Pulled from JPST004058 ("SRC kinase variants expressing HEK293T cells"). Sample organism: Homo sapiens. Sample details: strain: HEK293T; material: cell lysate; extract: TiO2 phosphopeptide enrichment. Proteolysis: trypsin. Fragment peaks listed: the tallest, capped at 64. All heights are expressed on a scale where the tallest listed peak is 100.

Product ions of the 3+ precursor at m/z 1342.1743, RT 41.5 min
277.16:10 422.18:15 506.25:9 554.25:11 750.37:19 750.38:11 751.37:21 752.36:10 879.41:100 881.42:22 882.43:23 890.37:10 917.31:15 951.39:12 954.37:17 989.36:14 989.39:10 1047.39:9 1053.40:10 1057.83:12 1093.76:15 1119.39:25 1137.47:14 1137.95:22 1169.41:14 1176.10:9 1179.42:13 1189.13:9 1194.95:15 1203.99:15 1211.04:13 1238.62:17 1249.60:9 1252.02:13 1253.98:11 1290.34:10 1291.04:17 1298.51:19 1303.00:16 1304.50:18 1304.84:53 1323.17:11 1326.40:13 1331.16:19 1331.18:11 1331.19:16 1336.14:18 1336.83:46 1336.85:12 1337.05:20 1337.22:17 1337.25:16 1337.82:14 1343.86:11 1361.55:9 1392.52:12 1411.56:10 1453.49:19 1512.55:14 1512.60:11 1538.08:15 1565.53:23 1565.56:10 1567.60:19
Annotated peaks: 506.25 = y4, 917.31 = y7 +S[Phospho]DE, 554.25 = b5, 750.37 = b7 +PV, 879.41 = b8 +E, 890.37 = y8-H3PO4, 1336.14 = prec-H2O+++
Assignment: EETPPPVEPEEEEDT[Phospho]EDAGLDDWEAM[Oxidation]AS[Phospho]DEETEK (50%); alternatively EETPPPVEPEEEEDT[Phospho]EDAGLDDWEAM[Oxidation]ASDEET[Phospho]EK (5%)
Too few site-determining ions to place the modification firmly.